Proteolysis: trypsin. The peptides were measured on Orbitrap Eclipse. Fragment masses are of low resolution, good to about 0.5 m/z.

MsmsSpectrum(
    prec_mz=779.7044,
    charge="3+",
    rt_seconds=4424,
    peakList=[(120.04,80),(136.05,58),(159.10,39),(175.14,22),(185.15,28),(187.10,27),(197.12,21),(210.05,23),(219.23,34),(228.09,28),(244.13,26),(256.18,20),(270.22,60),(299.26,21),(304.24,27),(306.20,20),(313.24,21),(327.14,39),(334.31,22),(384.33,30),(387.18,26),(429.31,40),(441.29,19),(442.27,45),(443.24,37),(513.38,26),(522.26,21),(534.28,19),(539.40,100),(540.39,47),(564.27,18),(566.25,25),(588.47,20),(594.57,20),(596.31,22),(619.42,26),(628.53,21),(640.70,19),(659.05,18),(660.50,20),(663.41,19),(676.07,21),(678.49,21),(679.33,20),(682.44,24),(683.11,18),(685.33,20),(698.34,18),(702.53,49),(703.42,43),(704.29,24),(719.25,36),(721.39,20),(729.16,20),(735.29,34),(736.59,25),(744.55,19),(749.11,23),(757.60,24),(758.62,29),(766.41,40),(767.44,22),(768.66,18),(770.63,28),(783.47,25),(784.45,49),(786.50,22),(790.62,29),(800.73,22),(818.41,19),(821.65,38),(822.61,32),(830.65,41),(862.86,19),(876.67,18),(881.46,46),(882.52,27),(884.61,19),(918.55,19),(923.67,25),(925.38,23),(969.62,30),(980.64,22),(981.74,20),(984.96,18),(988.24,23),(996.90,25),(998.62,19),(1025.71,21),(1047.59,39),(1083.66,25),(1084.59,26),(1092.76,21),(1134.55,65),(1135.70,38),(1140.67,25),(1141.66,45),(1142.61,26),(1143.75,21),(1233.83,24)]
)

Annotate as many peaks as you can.
120.04 imm. F; 228.09 b3-H2O; 244.13 y2; 327.14 b4-H2O; 429.31 y4; 564.27 y10 2+; 566.25 y5; 678.49 b6; 702.53 y12 2+; 729.16 b12 2+; 766.41 y7; 767.44 y7 M+1; 786.50 b13 2+; 830.65 y14 2+; 881.46 y8; 882.52 y8 M+1; 923.67 y15 2+; 980.64 y9; 996.90 y16 2+; 1047.59 b18 2+

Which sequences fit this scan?
1. ASSVFWQQM(+15.99)EFVDSLHGQPK (99%)

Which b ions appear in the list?
b6, b12, b13 and b18.

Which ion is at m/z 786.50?
m/z 786.50 corresponds to b13 2+, i.e. the first 13 residues (ASSVFWQQMEFVD), charge 2+.

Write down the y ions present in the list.
y2, y4, y5, y7, y8, y9, y10, y12, y14, y15 and y16.